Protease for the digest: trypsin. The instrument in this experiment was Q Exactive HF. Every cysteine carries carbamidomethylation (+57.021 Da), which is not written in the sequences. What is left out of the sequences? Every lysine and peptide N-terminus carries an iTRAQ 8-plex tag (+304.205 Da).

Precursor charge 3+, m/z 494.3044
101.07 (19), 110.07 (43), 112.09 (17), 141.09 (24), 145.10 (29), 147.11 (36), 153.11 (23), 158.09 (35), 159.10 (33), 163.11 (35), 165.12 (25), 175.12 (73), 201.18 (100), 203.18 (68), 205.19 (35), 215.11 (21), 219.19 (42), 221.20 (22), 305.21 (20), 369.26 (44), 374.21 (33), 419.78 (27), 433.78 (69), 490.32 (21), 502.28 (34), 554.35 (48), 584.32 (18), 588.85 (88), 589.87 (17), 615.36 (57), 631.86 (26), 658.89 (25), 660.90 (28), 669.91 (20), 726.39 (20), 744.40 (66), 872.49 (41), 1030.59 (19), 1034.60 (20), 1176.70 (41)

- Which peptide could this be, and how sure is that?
  KELQAAGR (99%)

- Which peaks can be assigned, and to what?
  y1: 175.12
y4: 374.21
y5: 502.28
y6: 615.36
y7: 744.40
b1²⁺: 369.26
b2²⁺: 433.78
b3²⁺: 490.32
b4²⁺: 554.35
b5²⁺: 589.87
y1-NH3: 158.09
y2-NH3: 215.11
y7-H2O: 726.39
immonium Q: 101.07
immonium R-NH3: 112.09
whole tag: 305.21

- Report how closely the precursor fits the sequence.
  From the calculated m/z, 494.3067, an error of -4.7 ppm follows.

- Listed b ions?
  b1, b2, b3, b4 and b5.

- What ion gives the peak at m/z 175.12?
  Ion y1 is the peak at m/z 175.12: the last residue (R), charge 1+.